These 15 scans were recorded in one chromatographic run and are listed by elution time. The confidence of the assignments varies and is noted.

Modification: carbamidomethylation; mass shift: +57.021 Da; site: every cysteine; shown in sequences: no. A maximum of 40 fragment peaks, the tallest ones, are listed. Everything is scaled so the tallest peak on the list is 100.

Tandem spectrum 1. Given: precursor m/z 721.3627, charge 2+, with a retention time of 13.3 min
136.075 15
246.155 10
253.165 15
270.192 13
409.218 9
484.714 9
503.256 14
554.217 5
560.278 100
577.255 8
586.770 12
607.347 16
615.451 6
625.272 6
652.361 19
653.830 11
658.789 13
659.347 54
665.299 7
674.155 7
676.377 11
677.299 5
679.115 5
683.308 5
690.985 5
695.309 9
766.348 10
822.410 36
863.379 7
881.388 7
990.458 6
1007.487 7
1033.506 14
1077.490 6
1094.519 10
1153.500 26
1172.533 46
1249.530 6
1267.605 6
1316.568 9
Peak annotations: 409.218 y3+ +AYR; 766.348 y6+ +NQD; 1172.533 y10+; 586.770 y10++; 270.192 b2+ +LR; 676.377 b6+; 1033.506 b9+ +NQD; 1267.605 b11+ +AY; 253.165 b2-NH3+; 659.347 b6-NH3+; 136.075 Imm-Y
ID: LRPPPDNQDAYR (90%)
Precursor error: -0.1 ppm
Intensity explained: 35%
Backbone bonds with an ion: 4 of 11
Protein: Transcription initiation factor TFIID subunit 6 (TAF6, P49848)

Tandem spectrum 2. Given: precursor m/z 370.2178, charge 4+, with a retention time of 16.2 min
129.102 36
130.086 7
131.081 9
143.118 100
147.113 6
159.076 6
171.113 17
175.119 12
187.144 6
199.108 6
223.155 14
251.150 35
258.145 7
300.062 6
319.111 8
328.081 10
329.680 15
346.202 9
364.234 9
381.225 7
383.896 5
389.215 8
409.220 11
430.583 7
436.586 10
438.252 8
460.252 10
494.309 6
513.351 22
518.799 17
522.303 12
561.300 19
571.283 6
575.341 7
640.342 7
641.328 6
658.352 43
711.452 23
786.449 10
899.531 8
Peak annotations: 147.113 y1+ +K; 389.215 y3+ +NQ; 460.252 y4+ +A; 561.300 y5+ +T; 658.352 y6+ +P; 329.680 y6++; 786.449 y7+ +K; 899.531 y8+ +L; 518.799 y9++ +H; 346.202 y9+++; 575.341 y10++ +L; 383.896 y10+++; 436.586 y12+++ +GT; 171.113 b2+ +GI; 129.102 y1-H2O+; 130.086 y1-NH3+; 258.145 y2-NH3+; 640.342 y6-H2O+; 641.328 y6-NH3+; 143.118 a2+; 131.081 GT-CO internal; 159.076 GT internal; 199.108 PT internal; 223.155 LH-CO internal; 251.150 LH internal; 364.234 LHL internal; 409.220 GTLH internal
ID: GIGTLHLKPTANQK (99%)
Precursor error: +0.6 ppm
Intensity explained: 77%
Backbone bonds with an ion: 10 of 13
Protein: Nuclear pore complex protein Nup50 (NUP50, Q9UKX7)

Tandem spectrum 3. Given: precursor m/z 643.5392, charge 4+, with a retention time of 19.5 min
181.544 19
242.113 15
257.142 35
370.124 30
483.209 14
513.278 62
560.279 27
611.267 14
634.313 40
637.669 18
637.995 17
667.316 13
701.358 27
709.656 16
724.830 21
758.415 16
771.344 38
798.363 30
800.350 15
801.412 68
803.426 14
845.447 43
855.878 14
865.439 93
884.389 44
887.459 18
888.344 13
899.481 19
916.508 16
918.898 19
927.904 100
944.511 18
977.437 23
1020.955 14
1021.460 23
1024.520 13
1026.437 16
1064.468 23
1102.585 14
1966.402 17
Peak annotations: 513.278 y5+; 257.142 y5++; 701.358 y7+ +ST; 887.459 y9+ +SV; 1024.520 y10+ +H; 667.316 y13++ +DGH; 724.830 y14++ +D; 798.363 y15++ +F; 855.878 y16++ +D; 884.389 y17++ +G; 927.904 y18++ +S; 977.437 y19++ +V; 1020.955 y20++ +S; 1064.468 y21++ +S; 771.344 y23+++ +PS; 800.350 y24+++ +S; 918.898 y18-H2O++; 242.113 b3-H2O+; 1021.460 y20++ isotope
ID: ATSPSSSVSGDFDDGHHSVSTPGPSR (99%)
Precursor error: +0.3 ppm
Intensity explained: 50%
Backbone bonds with an ion: 15 of 25
Protein: Protein polybromo-1 (PBRM1, Q86U86)
Probable co-eluting peptide: ALSAVSAQAAAAQK (2+, m/z 643.86): 758.415 y8+; 845.447 y9+; 944.511 y10+; 1102.585 y12+

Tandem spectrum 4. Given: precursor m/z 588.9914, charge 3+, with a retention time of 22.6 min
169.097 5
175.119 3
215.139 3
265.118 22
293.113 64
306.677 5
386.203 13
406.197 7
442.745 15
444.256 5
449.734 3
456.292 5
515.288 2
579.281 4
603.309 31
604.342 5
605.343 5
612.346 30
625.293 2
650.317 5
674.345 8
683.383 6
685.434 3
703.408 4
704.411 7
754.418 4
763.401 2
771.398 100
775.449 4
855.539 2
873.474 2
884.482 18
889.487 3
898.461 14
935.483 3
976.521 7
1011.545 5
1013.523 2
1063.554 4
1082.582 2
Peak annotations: 175.119 y1+ +R; 444.256 y4+ +PTA; 515.288 y5+ +A; 612.346 y6+ +P; 306.677 y6++; 683.383 y7+ +A; 754.418 y8+ +A; 898.461 b8+; 449.734 b8++; 1011.545 b9+ +L; 1082.582 b10+ +A
ID: KINQEEVGLAAPAPTAR (90%)
Precursor error: -0.4 ppm
Intensity explained: 18%
Backbone bonds with an ion: 7 of 16
Protein: Myeloid cell nuclear differentiation antigen (MNDA, P41218)

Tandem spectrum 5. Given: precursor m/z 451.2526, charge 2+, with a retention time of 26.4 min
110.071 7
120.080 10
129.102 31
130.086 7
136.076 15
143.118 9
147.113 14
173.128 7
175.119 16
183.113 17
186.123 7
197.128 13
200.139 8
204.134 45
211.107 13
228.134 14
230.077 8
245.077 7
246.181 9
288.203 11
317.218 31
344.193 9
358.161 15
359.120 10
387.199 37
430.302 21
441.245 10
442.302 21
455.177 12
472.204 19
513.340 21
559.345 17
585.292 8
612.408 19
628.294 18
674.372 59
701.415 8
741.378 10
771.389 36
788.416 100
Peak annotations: 147.113 y1+ +K; 204.134 y2+ +G; 317.218 y3+ +L; 430.302 y4+ +L; 559.345 y5+ +E; 674.372 y6+ +D; 788.416 y7+ +N; 228.134 b2+ +LN; 472.204 b4+ +DE; 585.292 b5+ +L; 129.102 y1-H2O+; 130.086 y1-NH3+; 186.123 y2-H2O+; 771.389 y7-NH3+; 211.107 b2-NH3+; 455.177 b4-NH3+; 200.139 a2+; 230.077 ND internal; 245.077 DE internal; 358.161 DEL internal; 359.120 NDE internal
ID: LNDELLGK (99%)
Precursor error: -1.1 ppm
Intensity explained: 64%
Backbone bonds with an ion: 7 of 7
Protein: AT-rich interactive domain-containing protein 4A (ARID4A, P29374)

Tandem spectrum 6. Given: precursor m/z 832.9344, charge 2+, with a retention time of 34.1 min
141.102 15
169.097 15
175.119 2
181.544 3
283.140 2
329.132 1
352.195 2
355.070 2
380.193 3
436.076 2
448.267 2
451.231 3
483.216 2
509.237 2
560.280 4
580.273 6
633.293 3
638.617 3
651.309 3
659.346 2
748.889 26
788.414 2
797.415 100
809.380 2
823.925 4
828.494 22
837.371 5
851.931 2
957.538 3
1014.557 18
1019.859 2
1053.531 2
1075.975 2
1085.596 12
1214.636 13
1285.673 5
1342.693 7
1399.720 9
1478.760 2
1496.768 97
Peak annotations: 175.119 y1+ +R; 828.494 y7+; 957.538 y8+ +E; 1014.557 y9+ +G; 1085.596 y10+ +A; 1214.636 y11+ +E; 1285.673 y12+ +A; 1342.693 y13+ +G; 1399.720 y14+ +G; 1496.768 y15+ +P; 748.889 y15++; 797.415 y16++ +P; 169.097 b2+ +AP; 380.193 b5+ +PGG; 451.231 b6+ +A; 580.273 b7+ +E; 651.309 b8+ +A; 837.371 b10+ +GE; 1478.760 y15-H2O+; 788.414 y16-H2O++; 633.293 b8-H2O+; 141.102 a2+; 352.195 a5+; 809.380 a10+; 823.925 precursor-H2O++; 283.140 PGGA internal; 483.216 PGGAEA internal; 509.237 PPGGAE internal
ID: APPGGAEAGEPTTLLQR (99%)
Precursor error: +0.8 ppm
Intensity explained: 93%
Backbone bonds with an ion: 11 of 16
Protein: DNA-binding protein RFX5 (RFX5, P48382)

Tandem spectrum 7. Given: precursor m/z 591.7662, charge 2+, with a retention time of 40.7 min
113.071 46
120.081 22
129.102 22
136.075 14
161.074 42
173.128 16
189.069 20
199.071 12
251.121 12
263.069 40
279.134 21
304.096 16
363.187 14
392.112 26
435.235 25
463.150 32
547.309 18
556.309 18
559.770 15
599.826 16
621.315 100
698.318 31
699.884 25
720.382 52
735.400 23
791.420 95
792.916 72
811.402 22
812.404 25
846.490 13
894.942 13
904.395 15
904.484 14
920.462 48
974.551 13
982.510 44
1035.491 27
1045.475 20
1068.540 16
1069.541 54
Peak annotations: 279.134 y2+ +PY; 435.235 y3+ +R; 621.315 y4+ +W; 720.382 y5+ +V; 791.420 y6+ +A; 920.462 y7+ +E; 1035.491 y8+ +D; 263.069 b2+ +M[Oxidation]D; 392.112 b3+ +E; 463.150 b4+ +A; 904.395 b7+ +VWR; 199.071 b2-CH4SO+; 559.770 precursor-CH4SO++; 136.075 Imm-Y
ID: M[Oxidation]DEAVWRPY (99%)
Precursor error: +0.3 ppm
Intensity explained: 45%
Backbone bonds with an ion: 7 of 8
Protein: Runt-related transcription factor 3 (RUNX3, Q13761)

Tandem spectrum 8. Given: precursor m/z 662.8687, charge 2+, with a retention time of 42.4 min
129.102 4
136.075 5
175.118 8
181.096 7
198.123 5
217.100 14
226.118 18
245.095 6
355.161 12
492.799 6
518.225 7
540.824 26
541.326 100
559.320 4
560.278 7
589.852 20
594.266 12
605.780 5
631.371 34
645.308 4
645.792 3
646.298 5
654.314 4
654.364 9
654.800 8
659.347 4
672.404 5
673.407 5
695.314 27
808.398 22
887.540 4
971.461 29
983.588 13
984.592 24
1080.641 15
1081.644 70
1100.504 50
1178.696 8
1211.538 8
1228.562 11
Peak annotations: 175.118 y1+ +R; 559.320 y5+; 672.404 y6+ +L; 983.588 y9+ +PTI; 1080.641 y10+ +P; 540.824 y10++; 245.095 b2+ +M[Oxidation]P; 181.096 b2-CH4SO+; 217.100 a2+
ID: M[Oxidation]PPPTILSTVPR (90%)
Precursor error: +0.6 ppm
Intensity explained: 16%
Backbone bonds with an ion: 5 of 11
Protein: INO80 complex subunit E (INO80E, Q8NBZ0)

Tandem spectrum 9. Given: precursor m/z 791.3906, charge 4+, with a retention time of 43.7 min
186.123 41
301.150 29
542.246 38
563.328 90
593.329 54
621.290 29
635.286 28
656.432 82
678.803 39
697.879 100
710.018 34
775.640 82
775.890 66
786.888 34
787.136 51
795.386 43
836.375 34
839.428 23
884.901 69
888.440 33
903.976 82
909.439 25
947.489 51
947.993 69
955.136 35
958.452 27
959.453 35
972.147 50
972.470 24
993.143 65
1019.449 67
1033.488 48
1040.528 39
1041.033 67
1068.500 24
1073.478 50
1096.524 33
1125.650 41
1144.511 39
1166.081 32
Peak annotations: 656.432 y6+; 1125.650 y10+; 563.328 y10++; 697.879 y13++ +GPD; 903.976 y17++; 947.489 y18++ +S; 1040.528 y19++ +W; 1166.081 y22++ +GGH; 993.143 y28+++; 186.123 b2+ +GK; 301.150 b3+ +D; 542.246 b11++; 635.286 b12++ +W; 678.803 b13++ +S; 884.901 b17++; 1019.449 b20++ +GPD; 836.375 b24+++; 786.888 precursor-H2O++++; 787.136 precursor-NH3++++; 947.993 y18++ isotope; 1041.033 y19++ isotope
ID: GKDEAM[Oxidation]AIGGHWSPSLDGPDPEKDPSVLIK (90%)
Precursor error: -0.2 ppm
Intensity explained: 60%
Backbone bonds with an ion: 9 of 29
Protein: Cell division cycle and apoptosis regulator protein 1 (CCAR1, Q8IX12)
Probable co-eluting peptide: DKLNINPEDGMADYSDPSYVK (3+, m/z 791.03): 593.329 y5+; 795.386 y7+; 958.452 y8+; 1073.478 y9+; 1096.524 b10+; 1144.511 y10+

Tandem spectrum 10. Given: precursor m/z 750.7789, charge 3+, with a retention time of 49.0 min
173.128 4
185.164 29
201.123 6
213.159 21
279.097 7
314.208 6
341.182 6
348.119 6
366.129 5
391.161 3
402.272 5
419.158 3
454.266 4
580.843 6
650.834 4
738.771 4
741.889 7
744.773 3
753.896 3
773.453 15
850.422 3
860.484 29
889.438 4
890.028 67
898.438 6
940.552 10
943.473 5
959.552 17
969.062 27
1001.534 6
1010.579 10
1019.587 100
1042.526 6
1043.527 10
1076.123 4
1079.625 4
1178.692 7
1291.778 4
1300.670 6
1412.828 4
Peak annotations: 402.272 y4+; 773.453 y8+; 860.484 y9+ +S; 959.552 y10+ +V; 890.028 y18++; 940.552 y19++ +T; 969.062 y20++ +G; 1019.587 y21++ +T; 1076.123 y22++ +L; 213.159 b2+ +VL; 314.208 b3+ +T; 1178.692 b12+; 1291.778 b13+ +I; 201.123 y2-NH3+; 1010.579 y21-H2O++; 454.266 b5-H2O+; 580.843 b12-H2O++; 185.164 a2+; 744.773 precursor-H2O+++; 341.182 PGVS internal
ID: VLTGTPLRPGVSIVSGNTVLAAK (98%)
Precursor error: +1.8 ppm
Intensity explained: 79%
Backbone bonds with an ion: 10 of 22
Protein: Chromodomain-helicase-DNA-binding protein 8 (CHD8, Q9HCK8)

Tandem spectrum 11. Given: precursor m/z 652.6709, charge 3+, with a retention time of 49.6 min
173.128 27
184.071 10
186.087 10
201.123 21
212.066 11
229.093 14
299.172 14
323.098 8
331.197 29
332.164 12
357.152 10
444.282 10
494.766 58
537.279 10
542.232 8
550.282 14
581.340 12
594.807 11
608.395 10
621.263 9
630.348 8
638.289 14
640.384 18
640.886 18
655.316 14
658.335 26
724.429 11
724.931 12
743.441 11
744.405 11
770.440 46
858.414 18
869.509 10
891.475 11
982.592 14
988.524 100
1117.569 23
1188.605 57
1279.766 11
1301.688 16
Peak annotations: 331.197 y3+ +PSK; 444.282 y4+ +L; 581.340 y5+ +H; 744.405 y6+ +Y; 891.475 y7+ +F; 988.524 y8+ +P; 494.766 y8++; 1117.569 y9+ +E; 1188.605 y10+ +A; 594.807 y10++; 1301.688 y11+ +I; 229.093 b2+ +NN; 357.152 b3+ +Q; 542.232 b5+ +GQ; 655.316 b6+ +L; 550.282 y9-H2O++; 212.066 b2-NH3+; 638.289 b6-NH3+; 186.087 QG internal; 299.172 GQL internal; 658.335 PFYHL internal
ID: NNQGQLIAEPFYHLPSK (99%)
Precursor error: +0.4 ppm
Intensity explained: 63%
Backbone bonds with an ion: 12 of 16
Protein: Protein polybromo-1 (PBRM1, Q86U86)

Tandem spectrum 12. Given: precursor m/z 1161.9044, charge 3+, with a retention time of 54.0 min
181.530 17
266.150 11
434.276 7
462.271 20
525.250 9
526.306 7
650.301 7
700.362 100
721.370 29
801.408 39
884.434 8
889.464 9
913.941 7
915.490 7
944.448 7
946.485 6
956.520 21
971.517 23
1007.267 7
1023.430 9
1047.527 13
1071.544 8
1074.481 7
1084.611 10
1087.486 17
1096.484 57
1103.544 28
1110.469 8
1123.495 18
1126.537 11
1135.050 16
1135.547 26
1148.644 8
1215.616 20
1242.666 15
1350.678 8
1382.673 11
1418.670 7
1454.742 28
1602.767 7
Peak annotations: 700.362 y6+; 801.408 y7+ +T; 971.517 y9+ +GL; 1084.611 y10+ +L; 1242.666 y12+ +GT; 1454.742 y14+ +PD; 1135.050 y22++; 525.250 b6+; 721.370 b8+ +PV; 889.464 b10+ +PA; 946.485 b11+ +G; 1047.527 b12+ +T; 1215.616 b14+ +PA; 1126.537 y22-NH3++; 266.150 PPA internal; 462.271 PPAPV internal; 1135.547 y22++ isotope
ID: GAMPPAPVPAGTPAPPGPATM[Oxidation]M[Oxidation]PDGTLGLTPPTTER (90%)
Precursor error: +0.9 ppm
Intensity explained: 57%
Backbone bonds with an ion: 12 of 35
Protein: Non-POU domain-containing octamer-binding protein (NONO, Q15233)

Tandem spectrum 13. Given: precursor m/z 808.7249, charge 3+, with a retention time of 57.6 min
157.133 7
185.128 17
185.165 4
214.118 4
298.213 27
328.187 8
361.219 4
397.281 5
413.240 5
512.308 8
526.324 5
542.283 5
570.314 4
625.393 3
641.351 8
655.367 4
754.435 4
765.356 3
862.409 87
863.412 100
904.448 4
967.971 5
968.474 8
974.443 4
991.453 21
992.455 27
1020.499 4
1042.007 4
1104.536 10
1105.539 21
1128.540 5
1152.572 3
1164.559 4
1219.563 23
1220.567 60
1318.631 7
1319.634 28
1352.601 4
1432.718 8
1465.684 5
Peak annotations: 1352.601 y11+; 1465.684 y12+ +I; 967.971 y17++; 214.118 b2+ +VN; 968.474 y17++ isotope
ID: VNEFGALEVITDENEM[Oxidation]ENVKK (60%)
Probable co-eluting peptide: AILVDLEPGTMDSVR (2+, m/z 808.42): 185.128 b2+; 298.213 b3+; 361.219 y3+; 397.281 b4+; 512.308 b5+; 625.393 b6+; 754.435 b7+; 765.356 y7+; 862.409 y8+; 991.453 y9+; 1104.536 y10+; 1219.563 y11+; 1318.631 y12+

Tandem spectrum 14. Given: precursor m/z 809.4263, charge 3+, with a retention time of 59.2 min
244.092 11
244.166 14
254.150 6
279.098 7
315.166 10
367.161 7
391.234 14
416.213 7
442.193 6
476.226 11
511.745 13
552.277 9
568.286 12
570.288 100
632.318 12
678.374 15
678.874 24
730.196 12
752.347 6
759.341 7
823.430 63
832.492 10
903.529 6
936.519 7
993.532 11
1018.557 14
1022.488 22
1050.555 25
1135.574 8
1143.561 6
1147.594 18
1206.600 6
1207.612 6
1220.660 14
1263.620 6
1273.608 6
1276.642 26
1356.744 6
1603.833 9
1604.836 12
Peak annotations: 416.213 y4+; 570.288 y6+ +PG; 823.430 y9+ +PGV; 936.519 y10+ +L; 993.532 y11+ +G; 1050.555 y12+ +G; 1220.660 y14+ +GL; 752.347 b9+; 476.226 b12++ +AAG; 1022.488 b13+ +A; 511.745 b13++; 1135.574 b14+ +L; 568.286 b14++; 1206.600 b15+ +A; 1263.620 b16+ +G; 632.318 b16++; 1603.833 b20+; 552.277 y6-H2O+; 254.150 PGV internal; 367.161 PGPD internal; 1207.612 b15+ isotope; 1604.836 b20+ isotope
ID: MHAVGGAAGAAGALAGLGGLPGVPGPDGK (90%)
Precursor error: +1.4 ppm
Intensity explained: 64%
Backbone bonds with an ion: 12 of 28
Protein: Hypermethylated in cancer 1 protein (HIC1, Q14526)
Probable co-eluting peptide: AGDVEEDASQLIFPK (2+, m/z 809.90): 244.092 b3+; 244.166 y2+; 391.234 y3+; 832.492 y7+; 903.529 y8+; 1018.557 y9+; 1147.594 y10+; 1276.642 y11+

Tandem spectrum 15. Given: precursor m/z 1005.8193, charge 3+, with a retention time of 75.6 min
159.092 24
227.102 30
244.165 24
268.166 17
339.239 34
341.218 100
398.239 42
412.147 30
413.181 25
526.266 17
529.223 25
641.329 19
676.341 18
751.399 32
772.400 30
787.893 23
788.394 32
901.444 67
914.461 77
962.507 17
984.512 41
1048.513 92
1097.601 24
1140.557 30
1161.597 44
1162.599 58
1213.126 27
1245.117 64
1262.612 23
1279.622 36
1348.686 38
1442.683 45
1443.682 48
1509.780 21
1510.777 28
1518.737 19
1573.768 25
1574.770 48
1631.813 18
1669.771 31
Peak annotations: 244.165 y2+ +PK; 341.218 y3+ +P; 398.239 y4+ +G; 772.400 y7+ +M[Oxidation]NL; 901.444 y8+ +E; 1048.513 y9+ +F; 1161.597 y10+ +L; 1573.768 y13+ +PEW; 529.223 b5+; 1279.622 b12+; 1442.683 b13+ +Y; 984.512 y9-CH4SO+; 1097.601 y10-CH4SO+; 1509.780 y13-CH4SO+; 412.147 b4-H2O+; 227.102 PE internal; 268.166 LGP internal; 339.239 PLK internal; 413.181 PEW internal; 526.266 PEWL internal; 159.092 Imm-W; 1162.599 y10+ isotope; 1443.682 b13+ isotope; 1510.777 y13-CH4SO+ isotope
ID: EGQDVPLKPDAEYPEWLFEM[Oxidation]NLGPPK (90%)
Precursor error: -0.4 ppm
Intensity explained: 64%
Backbone bonds with an ion: 10 of 25
Protein: Large ribosomal subunit protein mL54 (MRPL54, Q6P161)

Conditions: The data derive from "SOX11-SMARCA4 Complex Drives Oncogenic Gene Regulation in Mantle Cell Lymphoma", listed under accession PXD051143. Taxon: Homo sapiens. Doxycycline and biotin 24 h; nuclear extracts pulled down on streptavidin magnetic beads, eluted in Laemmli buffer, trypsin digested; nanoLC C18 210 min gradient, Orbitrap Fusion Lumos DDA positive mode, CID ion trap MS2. Conditions of this sample: strain: JVM2; material: nuclear protein extract; genotype: BioID2 only (control); treatment: doxycycline 0.1 ug/mL and biotin 50 uM; time: 24 h; extract: streptavidin pull-down of biotinylated proteins. The proteins had been digested by trypsin. These are HCD spectra acquired on Orbitrap Fusion Lumos.